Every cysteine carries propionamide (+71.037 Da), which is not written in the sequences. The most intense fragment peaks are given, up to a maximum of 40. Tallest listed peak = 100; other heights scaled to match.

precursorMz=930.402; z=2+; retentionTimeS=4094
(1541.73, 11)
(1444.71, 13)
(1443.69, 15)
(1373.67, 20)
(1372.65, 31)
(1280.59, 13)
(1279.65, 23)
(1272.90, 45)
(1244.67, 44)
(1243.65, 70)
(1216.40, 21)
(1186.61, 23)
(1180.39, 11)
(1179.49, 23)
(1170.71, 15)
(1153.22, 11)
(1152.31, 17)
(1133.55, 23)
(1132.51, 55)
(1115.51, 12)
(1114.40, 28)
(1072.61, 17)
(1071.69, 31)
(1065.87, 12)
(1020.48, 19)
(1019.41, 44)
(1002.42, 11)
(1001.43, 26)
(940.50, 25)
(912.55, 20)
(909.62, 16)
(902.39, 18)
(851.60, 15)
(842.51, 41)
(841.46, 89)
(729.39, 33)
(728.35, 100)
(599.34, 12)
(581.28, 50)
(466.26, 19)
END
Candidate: GTEEAEGDMVIFDFGDK (firm, 99%)
Calculated monoisotopic mass: 1858.7931 Da | Bond coverage: 12 of 16 | Order not shown by the fragments: G1-T2, G15-K17
Annotated peaks: 466.26 [y4] | 581.28 [y5] | 728.35 [y6] | 841.46 [y7] | 940.50 [y8] | 1071.69 [y9] | 1186.61 [y10] | 1243.65 [y11] | 1372.65 [y12] | 1443.69 [y13] | 851.60 [y15(2+)] | 1019.41 [b10] | 1132.51 [b11] | 1279.65 [b12] | 1541.73 [b14] | 599.34 [b6-H2O] | 902.39 [b9-H2O] | 1001.43 [b10-H2O] | 729.39 [y6 iso1] | 842.51 [y7 iso1] | 1002.42 [b10-H2O iso1] | 1020.48 [b10 iso1] | 1072.61 [y9 iso1] | 1133.55 [b11 iso1] | 1244.67 [y11 iso1] | 1280.59 [b12 iso1] | 1373.67 [y12 iso1] | 1444.71 [y13 iso1]

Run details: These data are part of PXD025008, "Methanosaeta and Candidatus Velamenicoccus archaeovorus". Sample details: run type: fraction series; organism: Methanosaeta and Candidatus Velamenicoccus archaeovorus (enrichment culture); material: cells; medium: methanogenic medium with limonene as carbon source; extract: 10 000 S pellet (10kS cells); fraction: gel slice 04. Peptides were produced with trypsin as the protease. MS/MS on LTQ Orbitrap Velos, fragmentation by CID. MS2 resolution: low (0.5 m/z tolerance).